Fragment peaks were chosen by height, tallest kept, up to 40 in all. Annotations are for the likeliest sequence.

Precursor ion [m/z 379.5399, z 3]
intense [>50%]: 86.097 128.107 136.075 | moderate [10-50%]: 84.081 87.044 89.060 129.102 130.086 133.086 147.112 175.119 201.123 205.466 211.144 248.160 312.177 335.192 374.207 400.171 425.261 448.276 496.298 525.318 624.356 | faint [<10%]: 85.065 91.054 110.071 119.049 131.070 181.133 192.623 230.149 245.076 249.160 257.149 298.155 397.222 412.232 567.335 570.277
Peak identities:
| m/z | ion |
|---|---|
| 86.10 | imm. L/I |
| 128.11 | a1 |
| 624.36 | y6 |
| 175.12 | y1 |
| 312.18 | y2 |
| 496.30 | y4 |
| 400.17 | b3 |
| 425.26 | y3 |
| 257.15 | a2 |
| 110.07 | imm. H |
| 567.34 | y5 |
| 570.28 | b5 |
Peptide call: [Acetyl]-LEDLGAALHR
Posterior probability: 0.90
Not ruled out: -
Elemental formula: C49H81N15O16 | Explained intensity: 39% | Bond coverage: 7 of 9 | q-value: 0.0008 | Species: Mus musculus | Precursor neutral mass: 1135.598 Da | Residues the ladder does not order: L1-D3

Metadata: The origin of the sample is Mus musculus. Conditions of this sample: genotype: wild type; treatment: IgG control pull-down. Enzyme used for proteolysis: trypsin. The measurements used Q Exactive as the mass spectrometer and HCD for fragmentation.